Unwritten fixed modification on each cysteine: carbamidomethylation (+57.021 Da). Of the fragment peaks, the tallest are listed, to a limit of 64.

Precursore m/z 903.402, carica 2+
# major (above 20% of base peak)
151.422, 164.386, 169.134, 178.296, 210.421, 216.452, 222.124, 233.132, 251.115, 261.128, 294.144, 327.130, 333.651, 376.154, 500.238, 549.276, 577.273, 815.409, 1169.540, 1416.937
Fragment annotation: y2 at 294.144, y10 at 1169.540, b2 at 261.128, b3 at 376.154, a2 at 233.132, int. PDN at 327.130, int. PDNLH at 577.273
Likeliest peptide: M(ox)LDNFPDNLHPMAQF
Probability: 90%
Also possible: none
Modified residues: oxidation on M1
Chemical formula: C80H116N20O24S2
Bonds covered: 4 of 14
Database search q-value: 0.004

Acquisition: The specimen is from Caenorhabditis elegans. The peptides result from digestion with chymotrypsin.